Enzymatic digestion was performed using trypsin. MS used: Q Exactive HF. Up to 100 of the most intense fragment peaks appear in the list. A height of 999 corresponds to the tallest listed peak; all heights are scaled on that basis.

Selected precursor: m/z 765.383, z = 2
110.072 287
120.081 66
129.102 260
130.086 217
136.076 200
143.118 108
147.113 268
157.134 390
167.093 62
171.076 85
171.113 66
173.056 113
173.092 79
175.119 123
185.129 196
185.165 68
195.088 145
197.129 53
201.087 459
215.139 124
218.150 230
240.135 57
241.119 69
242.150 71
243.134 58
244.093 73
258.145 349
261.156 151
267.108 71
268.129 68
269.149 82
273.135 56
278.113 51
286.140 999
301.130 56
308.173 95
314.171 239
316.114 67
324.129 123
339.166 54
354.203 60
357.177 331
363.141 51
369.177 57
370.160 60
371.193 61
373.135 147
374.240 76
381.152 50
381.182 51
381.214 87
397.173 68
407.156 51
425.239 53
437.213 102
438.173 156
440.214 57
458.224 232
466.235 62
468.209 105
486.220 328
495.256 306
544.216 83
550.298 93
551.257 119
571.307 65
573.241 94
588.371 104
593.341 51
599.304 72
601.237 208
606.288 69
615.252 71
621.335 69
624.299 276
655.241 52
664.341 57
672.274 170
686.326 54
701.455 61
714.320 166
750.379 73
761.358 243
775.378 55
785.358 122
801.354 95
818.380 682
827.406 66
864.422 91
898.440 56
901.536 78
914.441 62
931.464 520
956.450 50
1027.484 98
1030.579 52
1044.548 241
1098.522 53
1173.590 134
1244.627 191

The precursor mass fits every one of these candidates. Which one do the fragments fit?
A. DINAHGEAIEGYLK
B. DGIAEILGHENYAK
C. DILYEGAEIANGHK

B
Ion matches (b and y): 2 for A, 17 for B and 1 for C.

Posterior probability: 99%
Peak identities:
imm. H 110.072
y1-H2O 129.102
y1-NH3 130.086
imm. Y 136.076
int GI-CO 143.118
y1 147.113
int IA-CO 157.134
int GH-CO 167.093
int GI 171.113
b2 173.056
int AE-CO 173.092
int IA 185.129
int GH 195.088
int AE 201.087
int EI-CO 215.139
y2 218.150
int GIA 242.150
int EI 243.134
int EN 244.093
a3 258.145
int HE 267.108
b3-H2O 268.129
int NY 278.113
b3 286.140
int LGH 308.173
int IAE 314.171
int GHE 324.129
b4-H2O 339.166
b4 357.177
int HEN-H2O 363.141
int GIAE 371.193
int HEN 381.152
y3 381.214
int ENY 407.156
int LGHE 437.213
int GHEN 438.173
a5 458.224
y8++ 466.235
b5-H2O 468.209
b5 486.220
y4 495.256
int HENY 544.216
a6 571.307
b6 599.304
y5-H2O 606.288
y5 624.299
y6 761.358
y7-NH3 801.354
y7 818.380
y8-NH3 914.441
y8 931.464
y9 1044.548
y10 1173.590
y11 1244.627